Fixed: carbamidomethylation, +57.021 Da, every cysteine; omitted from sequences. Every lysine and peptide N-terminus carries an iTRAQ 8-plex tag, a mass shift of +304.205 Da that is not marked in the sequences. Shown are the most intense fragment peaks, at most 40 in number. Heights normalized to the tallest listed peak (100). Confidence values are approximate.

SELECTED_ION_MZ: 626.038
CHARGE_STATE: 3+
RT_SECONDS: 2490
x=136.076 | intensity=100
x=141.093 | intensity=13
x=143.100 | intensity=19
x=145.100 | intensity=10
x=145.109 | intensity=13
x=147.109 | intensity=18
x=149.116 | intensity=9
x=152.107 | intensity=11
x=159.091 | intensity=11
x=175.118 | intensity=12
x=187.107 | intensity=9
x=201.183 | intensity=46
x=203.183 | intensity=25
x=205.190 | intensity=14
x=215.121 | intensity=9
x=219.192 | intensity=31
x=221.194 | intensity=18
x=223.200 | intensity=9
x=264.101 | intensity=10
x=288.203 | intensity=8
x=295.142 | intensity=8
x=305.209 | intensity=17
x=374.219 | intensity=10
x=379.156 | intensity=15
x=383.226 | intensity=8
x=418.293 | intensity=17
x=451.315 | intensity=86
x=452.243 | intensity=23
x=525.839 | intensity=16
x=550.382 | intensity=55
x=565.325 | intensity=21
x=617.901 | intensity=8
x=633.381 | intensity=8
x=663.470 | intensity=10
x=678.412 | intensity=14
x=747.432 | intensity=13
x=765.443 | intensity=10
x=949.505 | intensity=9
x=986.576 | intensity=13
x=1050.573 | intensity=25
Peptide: M[+15.9949]LLSVADYLVK
Assignment confidence: confident
Other contenders: none
Calculated mass: 1875.1001 Da
Share of listed intensity explained: 51%
Protein match: Pyruvate-flavodoxin oxidoreductase (MAE_38140, B0JPR2)
Protein positions: 955-965
Species: Microcystis aeruginosa
Measured neutral mass: 1875.092 Da
Marked peaks: 136.076 = Y immonium, 187.107 = int SV, 305.209 = cleaved tag, 451.315 = y1, 452.243 = b1, 550.382 = y2, 565.325 = b2, 663.470 = y3, 678.412 = b3, 747.432 = b4-18, 765.443 = b4, 986.576 = b7-64, 1050.573 = b7

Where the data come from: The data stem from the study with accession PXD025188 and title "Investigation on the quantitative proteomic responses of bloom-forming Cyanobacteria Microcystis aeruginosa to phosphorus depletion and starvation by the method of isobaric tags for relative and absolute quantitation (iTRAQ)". The sample derives from Microcystis aeruginosa. Conditions of this sample: strain: FACHB-905; material: cells; medium: BG-11 with varied phosphorus; time: 7 days; mixed conditions: phosphorus 5.4 mg/L (2 replicates), 0.054 mg/L (3 replicates), 0 mg/L (3 replicates); fraction: SCX fraction 5. Digestion: trypsin. Measured on Q Exactive HF (HCD).